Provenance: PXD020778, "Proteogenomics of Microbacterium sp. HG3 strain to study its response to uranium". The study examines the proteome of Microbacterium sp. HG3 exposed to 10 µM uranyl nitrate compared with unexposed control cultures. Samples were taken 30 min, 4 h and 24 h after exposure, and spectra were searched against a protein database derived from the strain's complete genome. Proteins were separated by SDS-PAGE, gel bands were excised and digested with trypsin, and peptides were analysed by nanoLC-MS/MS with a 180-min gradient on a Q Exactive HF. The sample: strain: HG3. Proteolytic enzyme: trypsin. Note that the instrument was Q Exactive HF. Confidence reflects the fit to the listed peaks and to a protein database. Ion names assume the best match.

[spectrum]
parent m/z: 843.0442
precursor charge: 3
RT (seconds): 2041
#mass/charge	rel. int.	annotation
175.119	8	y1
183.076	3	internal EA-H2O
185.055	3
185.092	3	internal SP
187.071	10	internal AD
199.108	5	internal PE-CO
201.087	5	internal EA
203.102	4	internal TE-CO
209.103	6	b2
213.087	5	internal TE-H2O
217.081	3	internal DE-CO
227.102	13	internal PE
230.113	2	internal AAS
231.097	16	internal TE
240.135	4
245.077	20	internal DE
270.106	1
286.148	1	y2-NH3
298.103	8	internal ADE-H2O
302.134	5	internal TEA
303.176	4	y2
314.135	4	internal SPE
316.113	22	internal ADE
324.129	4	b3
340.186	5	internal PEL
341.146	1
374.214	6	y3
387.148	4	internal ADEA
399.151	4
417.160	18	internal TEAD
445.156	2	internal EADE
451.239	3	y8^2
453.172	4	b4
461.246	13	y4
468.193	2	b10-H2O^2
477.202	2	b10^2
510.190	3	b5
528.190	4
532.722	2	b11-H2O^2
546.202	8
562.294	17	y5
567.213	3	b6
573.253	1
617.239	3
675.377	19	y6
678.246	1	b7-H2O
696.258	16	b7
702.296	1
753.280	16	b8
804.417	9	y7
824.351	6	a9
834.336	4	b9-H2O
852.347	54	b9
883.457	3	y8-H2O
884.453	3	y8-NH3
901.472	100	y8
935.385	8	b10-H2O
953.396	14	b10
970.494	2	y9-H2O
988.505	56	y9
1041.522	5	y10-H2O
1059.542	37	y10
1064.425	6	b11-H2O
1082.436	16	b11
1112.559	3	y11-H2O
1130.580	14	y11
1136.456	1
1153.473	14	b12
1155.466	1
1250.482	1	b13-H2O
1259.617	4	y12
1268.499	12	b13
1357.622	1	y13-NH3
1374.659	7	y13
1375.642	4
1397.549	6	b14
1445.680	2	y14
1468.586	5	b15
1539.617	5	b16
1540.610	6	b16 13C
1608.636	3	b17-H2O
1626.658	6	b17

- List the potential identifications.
  HADEGGEGVTEADEAASPELTSAQR
Confidence: 0.99

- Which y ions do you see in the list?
  y1, y2, y3, y4, y5, y6, y7, y8, y9, y10, y11, y12, y13 and y14.

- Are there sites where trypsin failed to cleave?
  None present.

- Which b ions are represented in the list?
  b2, b3, b4, b5, b6, b7, b8, b9, b10, b11, b12, b13, b14, b15, b16 and b17.

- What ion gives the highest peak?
  For m/z 901.472, the assignment is y8: the last 8 residues (PELTSAQR), charge 1+.